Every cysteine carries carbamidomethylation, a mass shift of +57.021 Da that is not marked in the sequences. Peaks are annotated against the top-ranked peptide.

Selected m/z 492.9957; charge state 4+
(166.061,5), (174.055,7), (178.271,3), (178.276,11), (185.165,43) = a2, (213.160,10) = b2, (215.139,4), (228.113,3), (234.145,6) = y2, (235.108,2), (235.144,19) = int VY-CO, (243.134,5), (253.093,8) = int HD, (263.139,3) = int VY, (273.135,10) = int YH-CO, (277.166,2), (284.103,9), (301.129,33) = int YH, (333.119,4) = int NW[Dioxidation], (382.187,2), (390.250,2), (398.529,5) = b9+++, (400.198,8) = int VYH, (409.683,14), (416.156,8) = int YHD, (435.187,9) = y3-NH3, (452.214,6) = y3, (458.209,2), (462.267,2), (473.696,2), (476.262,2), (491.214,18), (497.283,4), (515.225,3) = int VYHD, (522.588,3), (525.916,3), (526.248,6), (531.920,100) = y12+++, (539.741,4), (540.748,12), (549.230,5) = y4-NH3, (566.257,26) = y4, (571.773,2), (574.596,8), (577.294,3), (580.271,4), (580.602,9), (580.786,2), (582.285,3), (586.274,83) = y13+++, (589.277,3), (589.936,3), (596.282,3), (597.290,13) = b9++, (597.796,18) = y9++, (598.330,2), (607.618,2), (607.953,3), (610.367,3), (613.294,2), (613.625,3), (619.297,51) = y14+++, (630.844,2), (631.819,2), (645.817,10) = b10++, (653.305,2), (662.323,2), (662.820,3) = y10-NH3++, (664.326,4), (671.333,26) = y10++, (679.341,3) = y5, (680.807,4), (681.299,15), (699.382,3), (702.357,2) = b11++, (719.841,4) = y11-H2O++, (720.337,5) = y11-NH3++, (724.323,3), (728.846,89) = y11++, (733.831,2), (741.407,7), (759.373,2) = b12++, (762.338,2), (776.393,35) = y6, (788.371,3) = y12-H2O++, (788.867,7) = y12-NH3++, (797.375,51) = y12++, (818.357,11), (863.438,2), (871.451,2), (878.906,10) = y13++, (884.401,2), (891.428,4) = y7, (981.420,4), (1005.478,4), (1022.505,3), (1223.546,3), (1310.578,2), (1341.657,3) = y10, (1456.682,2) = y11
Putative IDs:
1. LVYHDFFRDPLNW[Dioxidation]SK | 0.90
Modified residues: dioxidation on W13
Molecular formula: C93H129N23O25
Intensity explained: 73%
Backbone bonds with an ion: 12 of 14
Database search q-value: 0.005
Neutral mass: 1967.954 Da
Order not fixed by the main ion series: F7-R8, S14-K15

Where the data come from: Protein cleavage by trypsin. Spectrometer: Orbitrap Fusion Lumos.